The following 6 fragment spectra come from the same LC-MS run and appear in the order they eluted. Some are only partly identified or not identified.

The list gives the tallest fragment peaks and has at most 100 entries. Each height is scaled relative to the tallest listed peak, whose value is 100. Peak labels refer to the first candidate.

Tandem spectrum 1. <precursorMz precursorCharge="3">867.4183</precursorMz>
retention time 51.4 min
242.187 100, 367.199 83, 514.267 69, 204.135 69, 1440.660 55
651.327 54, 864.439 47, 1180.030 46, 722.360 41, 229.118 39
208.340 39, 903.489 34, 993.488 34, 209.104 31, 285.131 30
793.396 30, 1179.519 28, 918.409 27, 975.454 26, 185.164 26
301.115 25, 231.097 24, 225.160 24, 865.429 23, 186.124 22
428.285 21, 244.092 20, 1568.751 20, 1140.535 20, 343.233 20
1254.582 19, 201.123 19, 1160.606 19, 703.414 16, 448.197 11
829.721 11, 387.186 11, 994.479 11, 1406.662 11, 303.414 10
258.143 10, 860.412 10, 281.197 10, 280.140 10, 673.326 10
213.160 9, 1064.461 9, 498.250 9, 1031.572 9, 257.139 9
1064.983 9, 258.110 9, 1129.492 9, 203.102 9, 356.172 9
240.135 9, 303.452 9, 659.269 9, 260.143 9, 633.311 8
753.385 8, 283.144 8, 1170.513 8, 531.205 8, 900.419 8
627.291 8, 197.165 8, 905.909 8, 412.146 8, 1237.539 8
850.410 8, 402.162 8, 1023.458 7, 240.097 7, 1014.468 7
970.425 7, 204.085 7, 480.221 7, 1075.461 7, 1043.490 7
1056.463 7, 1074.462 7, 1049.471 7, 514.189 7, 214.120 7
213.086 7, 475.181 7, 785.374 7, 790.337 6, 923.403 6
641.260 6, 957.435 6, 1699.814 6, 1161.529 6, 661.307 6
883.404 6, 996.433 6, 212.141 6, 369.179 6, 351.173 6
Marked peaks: 204.135 = y2+ +GK, 367.199 = y3+ +Y, 514.267 = y4+ +F, 651.327 = y5+ +H, 722.360 = y6+ +A, 793.396 = y7+ +A, 864.439 = y8+ +A, 993.488 = y9+ +E, 1140.535 = y10+ +F, 1254.582 = y11+ +N, 1440.660 = y13+ +GE, 1568.751 = y14+ +K, 1699.814 = y15+ +M, 850.410 = y15++, 1064.461 = y19++, 1179.519 = y21++ +TE, 242.187 = b2+ +LK, 343.233 = b3+ +T, 673.326 = b12++, 1043.490 = b19++, 186.124 = y2-H2O+, 975.454 = y9-H2O+, 905.909 = y16-NH3++, 970.425 = y17-NH3++, 1170.513 = y21-H2O++, 225.160 = b2-NH3+, 883.404 = b8-NH3+, 1014.468 = b9-NH3+, 203.102 = int(TE-CO), 209.104 = int(AH), 213.086 = int(TE-H2O), 214.120 = int(AAA), 231.097 = int(TE), 240.097 = int(EQ-H2O), 244.092 = int(NE), 258.110 = int(EQ), 260.143 = int(MK), 280.140 = int(AAH), 301.115 = int(EGN), 356.172 = int(AHF), 402.162 = int(TEGN), 448.197 = int(HFY), 1180.030 = y21++ isotope
Candidates:
1. LKTEGNEQMKGENFEAAAHFYGK as its M+1 isotope (0.75)
2. LKTEGN[Deamidated]EQMKGENFEAAAHFYGK (0.20)
Taxon: Felis catus

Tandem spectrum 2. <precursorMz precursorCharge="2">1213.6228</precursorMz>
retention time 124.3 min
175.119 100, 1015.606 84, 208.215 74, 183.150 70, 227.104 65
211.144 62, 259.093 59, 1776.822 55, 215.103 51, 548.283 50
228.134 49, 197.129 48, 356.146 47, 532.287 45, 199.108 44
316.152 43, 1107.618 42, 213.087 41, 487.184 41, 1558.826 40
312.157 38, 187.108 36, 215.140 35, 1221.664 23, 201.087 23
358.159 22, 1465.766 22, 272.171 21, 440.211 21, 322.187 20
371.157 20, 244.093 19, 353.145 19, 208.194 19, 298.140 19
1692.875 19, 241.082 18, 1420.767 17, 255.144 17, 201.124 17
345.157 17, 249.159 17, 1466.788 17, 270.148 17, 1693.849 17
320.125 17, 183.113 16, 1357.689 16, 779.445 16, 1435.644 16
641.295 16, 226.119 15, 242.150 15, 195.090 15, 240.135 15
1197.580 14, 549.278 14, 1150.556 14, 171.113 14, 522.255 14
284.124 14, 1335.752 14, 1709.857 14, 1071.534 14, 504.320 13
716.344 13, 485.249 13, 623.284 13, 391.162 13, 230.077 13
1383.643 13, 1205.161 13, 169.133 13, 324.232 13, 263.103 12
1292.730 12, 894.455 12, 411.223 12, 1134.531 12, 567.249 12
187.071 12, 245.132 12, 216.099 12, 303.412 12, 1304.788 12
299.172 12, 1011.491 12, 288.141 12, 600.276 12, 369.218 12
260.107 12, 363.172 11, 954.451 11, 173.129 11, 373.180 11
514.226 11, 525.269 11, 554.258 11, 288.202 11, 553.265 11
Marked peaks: 175.119 = y1+ +R, 288.202 = y2+ +I, 1107.618 = y10+, 1221.664 = y11+ +N, 1465.766 = y13+ +ML, 259.093 = b2+ +EE, 358.159 = b3+ +V, 241.082 = b2-H2O+
Candidates:
1. EEVIFDN[Deamidated]LMLNPVSQLSHAIR (0.20)
2. EEVIFDNLMLNPVSQLSHAIR as its M+1 isotope (0.15)
3. EEVIFDNLMLN[Deamidated]PVSQLSHAIR (0.10)
4. PLVASAEAEEELEWQVASRRR (0.10)
5. anything else (0.45)

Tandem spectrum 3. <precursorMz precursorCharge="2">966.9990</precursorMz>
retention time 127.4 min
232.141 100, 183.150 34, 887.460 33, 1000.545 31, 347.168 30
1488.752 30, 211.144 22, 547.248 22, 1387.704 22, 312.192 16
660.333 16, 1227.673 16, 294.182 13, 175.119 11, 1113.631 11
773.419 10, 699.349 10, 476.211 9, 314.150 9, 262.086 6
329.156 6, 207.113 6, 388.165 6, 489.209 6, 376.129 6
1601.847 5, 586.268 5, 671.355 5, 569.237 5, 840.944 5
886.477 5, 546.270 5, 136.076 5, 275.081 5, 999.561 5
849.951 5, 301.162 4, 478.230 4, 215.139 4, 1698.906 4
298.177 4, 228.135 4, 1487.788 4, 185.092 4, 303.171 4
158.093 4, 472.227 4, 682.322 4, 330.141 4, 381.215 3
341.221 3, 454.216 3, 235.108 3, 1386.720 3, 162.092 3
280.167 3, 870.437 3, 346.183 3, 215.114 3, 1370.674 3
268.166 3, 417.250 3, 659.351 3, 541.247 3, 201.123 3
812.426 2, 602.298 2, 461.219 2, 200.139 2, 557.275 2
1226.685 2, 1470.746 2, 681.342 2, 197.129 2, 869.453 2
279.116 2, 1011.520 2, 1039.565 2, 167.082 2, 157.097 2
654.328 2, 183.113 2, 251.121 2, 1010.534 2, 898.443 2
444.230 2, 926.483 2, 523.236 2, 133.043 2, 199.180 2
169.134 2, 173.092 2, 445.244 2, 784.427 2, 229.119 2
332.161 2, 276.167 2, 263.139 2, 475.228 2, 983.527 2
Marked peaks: 175.119 = y1+ +R, 232.141 = y2+ +G, 347.168 = y3+ +N[Deamidated], 476.211 = y4+ +E, 547.248 = y5+ +A, 660.333 = y6+ +L, 773.419 = y7+ +L, 887.460 = y8+ +N, 444.230 = y8++, 1000.545 = y9+ +I, 1113.631 = y10+ +L, 1227.673 = y11+ +N, 1387.704 = y12+ +C[Carbamidomethyl], 1488.752 = y13+ +T, 1601.847 = y14+ +L, 849.951 = y15++ +P, 235.108 = b2+ +FS, 332.161 = b3+ +P, 445.244 = b4+ +L, 158.093 = y1-NH3+, 215.114 = y2-NH3+, 329.156 = y3-H2O+, 330.141 = y3-NH3+, 869.453 = y8-H2O+, 870.437 = y8-NH3+, 983.527 = y9-NH3+, 1370.674 = y12-NH3+, 1470.746 = y13-H2O+, 840.944 = y15-H2O++, 314.150 = b3-H2O+, 207.113 = a2+, 417.250 = a4+, 157.097 = int(SP-CO), 167.082 = int(SP-H2O), 183.150 = int(PL-CO), 185.092 = int(SP), 197.129 = int(LT-H2O), 200.139 = int(NL-CO), 211.144 = int(PL), 215.139 = int(LT), 228.135 = int(NL), 262.086 = int(TC[Carbamidomethyl]), 275.081 = int(C[Carbamidomethyl]N), 280.167 = int(SPL-H2O), 294.182 = int(PLT-H2O), 298.177 = int(SPL), 312.192 = int(PLT), 341.221 = int(NLI), 376.129 = int(TC[Carbamidomethyl]N), 388.165 = int(C[Carbamidomethyl]NL), 472.227 = int(PLTC[Carbamidomethyl]), 586.268 = int(PLTC[Carbamidomethyl]N), 699.349 = int(PLTC[Carbamidomethyl]NL), 133.043 = imm. C(cam)
Candidates:
1. FSPLTC[Carbamidomethyl]NLINLLAEN[Deamidated]GR (0.99)
Explained intensity: 81%
Taxon: Felis catus
Stretches of unproven order: F1-S2

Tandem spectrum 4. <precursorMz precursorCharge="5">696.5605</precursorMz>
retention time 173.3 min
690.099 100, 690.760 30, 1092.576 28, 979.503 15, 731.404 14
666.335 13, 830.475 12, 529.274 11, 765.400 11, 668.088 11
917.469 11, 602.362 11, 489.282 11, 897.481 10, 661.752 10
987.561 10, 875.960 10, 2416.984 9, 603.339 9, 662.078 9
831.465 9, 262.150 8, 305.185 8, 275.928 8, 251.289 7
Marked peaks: 765.400 = y14++, 979.503 = b8+, 1092.576 = b9+ +I, 603.339 = b10++ +L, 875.960 = b15++
Candidates:
1. LAKM[Oxidation]QFR[Deamidated]SILIDESTQATEPEC[Carbamidomethyl]MVPVVLGAK (0.35)
2. LAKM[Oxidation]Q[Deamidated]FRSILIDESTQATEPEC[Carbamidomethyl]MVPVVLGAK (0.20)
3. anything else (0.45)

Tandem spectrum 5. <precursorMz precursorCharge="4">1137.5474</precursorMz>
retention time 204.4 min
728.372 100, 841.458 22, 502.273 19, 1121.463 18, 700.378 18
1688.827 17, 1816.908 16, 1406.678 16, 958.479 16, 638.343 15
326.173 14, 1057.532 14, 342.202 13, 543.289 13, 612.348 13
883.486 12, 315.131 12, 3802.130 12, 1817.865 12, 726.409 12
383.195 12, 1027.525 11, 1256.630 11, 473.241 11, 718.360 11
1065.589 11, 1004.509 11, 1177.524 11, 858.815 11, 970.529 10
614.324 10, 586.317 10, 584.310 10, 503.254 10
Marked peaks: 502.273 = y4+, 728.372 = y6+ +PE, 841.458 = y7+ +L, 1688.827 = y14+, 1816.908 = y15+ +Q, 958.479 = y16++ +V, 473.241 = b5+, 586.317 = b6+ +I
Candidates:
1. LSSANISYLMGNLEEIC[Carbamidomethyl]SFQQMLVQSLEEC[Carbamidomethyl]TKLPEAQQR as its M+2 isotope (0.25)
2. LSSANISYLMGN[Deamidated]LEEIC[Carbamidomethyl]SFQQMLVQSLEEC[Carbamidomethyl]TKLPEAQQR as its M+1 isotope (0.20)
3. LSSANISYLMGNLEEIC[Carbamidomethyl]SFQQ[Deamidated]MLVQSLEEC[Carbamidomethyl]TKLPEAQQR as its M+1 isotope (0.05)
4. LSSANISYLMGNLEEIC[Carbamidomethyl]SFQ[Deamidated]QMLVQSLEEC[Carbamidomethyl]TKLPEAQQR as its M+1 isotope (0.05)
5. anything else (0.45)

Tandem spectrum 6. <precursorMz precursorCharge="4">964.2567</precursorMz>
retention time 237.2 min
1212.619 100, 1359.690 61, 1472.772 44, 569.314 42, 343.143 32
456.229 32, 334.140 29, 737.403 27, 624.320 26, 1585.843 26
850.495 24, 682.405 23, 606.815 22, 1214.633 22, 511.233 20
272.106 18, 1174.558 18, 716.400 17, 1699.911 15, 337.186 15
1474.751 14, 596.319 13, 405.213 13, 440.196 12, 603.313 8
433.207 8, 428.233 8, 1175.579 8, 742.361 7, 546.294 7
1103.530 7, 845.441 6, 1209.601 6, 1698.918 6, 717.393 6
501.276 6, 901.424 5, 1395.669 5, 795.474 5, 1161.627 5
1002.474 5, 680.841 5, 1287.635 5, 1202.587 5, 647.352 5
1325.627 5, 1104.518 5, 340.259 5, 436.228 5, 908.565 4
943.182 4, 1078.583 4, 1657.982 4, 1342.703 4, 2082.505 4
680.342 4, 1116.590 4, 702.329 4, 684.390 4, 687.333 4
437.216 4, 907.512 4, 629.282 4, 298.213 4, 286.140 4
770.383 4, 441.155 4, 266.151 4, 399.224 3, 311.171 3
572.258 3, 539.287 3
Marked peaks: -
Candidates: unknown

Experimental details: This one is from Felis catus. Sample conditions: material: brain tissue; health: healthy. Peptides were generated by digestion with trypsin. The spectra come from Q Exactive HF, and fragmentation was by HCD.